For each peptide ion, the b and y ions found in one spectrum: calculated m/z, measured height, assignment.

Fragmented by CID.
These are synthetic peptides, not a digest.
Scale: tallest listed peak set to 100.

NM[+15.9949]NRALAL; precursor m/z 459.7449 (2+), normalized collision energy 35
132.1019	4	y_1
203.1390	31	y_2
262.0856	6	b_2
272.1843	2	y_5 2+
302.1370	3	b_5 2+
316.2231	3	y_3
329.2057	11	y_6 2+
358.6790	17	b_6 2+
376.1285	5	b_3
387.2602	5	y_4
394.1976	100	b_7 2+
402.7234	11	y_7 2+
532.2296	5	b_4
543.3613	1	y_5
603.2668	9	b_5
657.4042	12	y_6
716.3508	53	b_6
787.3879	25	b_7

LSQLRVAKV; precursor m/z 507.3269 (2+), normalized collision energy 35
201.1234	8	b_2
246.1812	14	y_2
299.6872	2	b_5 2+
317.2183	6	y_3
329.1819	5	b_3
343.2396	1	y_6 2+
349.2214	9	b_6 2+
384.7400	8	b_7 2+
407.2689	24	y_7 2+
416.2867	7	y_4
442.2660	7	b_4
448.7874	74	b_8 2+
450.7849	44	y_8 2+
572.3879	13	y_5
598.3671	13	b_5
685.4719	17	y_6
697.4355	26	b_6
768.4727	100	b_7
813.5305	13	y_7
896.5676	12	b_8
900.5625	12	y_8

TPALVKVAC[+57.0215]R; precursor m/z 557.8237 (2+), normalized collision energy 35
175.1190	5	y_1
199.1077	6	b_2
270.1448	22	b_3
317.1787	6	y_5 2+
335.1496	8	y_2
355.2340	11	b_7 2+
366.7129	6	y_6 2+
383.2289	29	b_4
406.1867	29	y_3
423.2549	17	y_7 2+
458.7735	57	y_8 2+
470.7679	3	b_9 2+
482.2973	34	b_5
505.2551	62	y_4
507.2999	40	y_9 2+
610.3923	9	b_6
633.3501	100	y_5
709.4607	14	b_7
732.4185	80	y_6
780.4978	6	b_8
845.5026	35	y_7
916.5397	18	y_8
940.5284	5	b_9

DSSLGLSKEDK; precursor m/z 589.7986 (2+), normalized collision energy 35
203.0663	2	b_2
262.1397	29	y_2
290.0983	6	b_3
388.7111	4	y_7 2+
391.1823	6	y_3
403.1823	2	b_4
445.2531	16	y_8 2+
460.2038	10	b_5
488.7691	30	y_9 2+
519.2773	10	y_4
532.2852	87	y_10 2+
573.2878	7	b_6
606.3093	35	y_5
660.3199	3	b_7
719.3934	18	y_6
776.4149	100	y_7
788.4149	3	b_8
889.4989	20	y_8
917.4575	40	b_9
976.5309	8	y_9
1032.4844	20	b_10